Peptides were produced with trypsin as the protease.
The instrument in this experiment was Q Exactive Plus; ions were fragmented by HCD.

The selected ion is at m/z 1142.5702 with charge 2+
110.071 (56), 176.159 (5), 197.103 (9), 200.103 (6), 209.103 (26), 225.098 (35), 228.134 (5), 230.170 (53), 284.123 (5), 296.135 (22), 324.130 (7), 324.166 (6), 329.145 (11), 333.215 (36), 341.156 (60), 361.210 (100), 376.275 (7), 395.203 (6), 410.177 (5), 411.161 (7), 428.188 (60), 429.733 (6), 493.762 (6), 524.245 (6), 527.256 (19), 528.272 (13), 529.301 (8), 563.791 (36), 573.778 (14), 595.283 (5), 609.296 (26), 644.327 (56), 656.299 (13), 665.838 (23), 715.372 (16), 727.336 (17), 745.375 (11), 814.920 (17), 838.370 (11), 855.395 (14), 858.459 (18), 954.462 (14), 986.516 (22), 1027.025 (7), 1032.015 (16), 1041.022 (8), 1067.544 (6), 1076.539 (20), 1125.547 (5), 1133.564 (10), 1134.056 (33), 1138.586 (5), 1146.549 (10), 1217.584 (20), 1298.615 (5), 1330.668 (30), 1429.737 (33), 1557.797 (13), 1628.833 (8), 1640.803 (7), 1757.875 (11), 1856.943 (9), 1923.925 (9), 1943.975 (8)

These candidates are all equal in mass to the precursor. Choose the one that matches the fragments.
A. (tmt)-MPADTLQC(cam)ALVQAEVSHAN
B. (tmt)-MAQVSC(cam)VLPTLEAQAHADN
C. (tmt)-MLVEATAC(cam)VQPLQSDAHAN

A

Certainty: 99%
Identified fragments: {"b1+": 361.210, "y3+": 341.156, "y4+": 428.188, "b4+": 644.327, "immonium H": 110.071, "tag ion": 230.170, "a1+": 333.215, "int(SH)": 225.098, "b11+": 1429.737, "parent-NH3++": 1134.056, "b10+": 1330.668, "int(HA)": 209.103, "int(SHA)": 296.135, "b7+": 986.516, "b9+": 1217.584, "b18++": 1076.539, "y5+": 527.256, "b6+": 858.459, "y7+": 727.336, "b17-H2O++": 1032.015, "y9+": 954.462, "y8+": 855.395, "y6+": 656.299, "b12+": 1557.797, "int(QAE)": 329.145, "b5+": 745.375, "b14+": 1757.875, "y8-NH3+": 838.370, "b8+": 1146.549, "parent-H2O++": 1133.564, "y18+": 1923.925, "int(SH-CO)": 197.103, "b15+": 1856.943, "b17++": 1041.022, "b13+": 1628.833, "b16+": 1943.975, "b3+": 529.301, "y15+": 1640.803, "y4-NH3+": 411.161, "y3-NH3+": 324.130, "int(VSHA)": 395.203, "y10+": 1067.544, "int(VSH)": 324.166, "int(QA)": 200.103, "y4-H2O+": 410.177, "int(PAD)": 284.123, "int(VQ)": 228.134, "y12+": 1298.615, "y11+": 1138.586}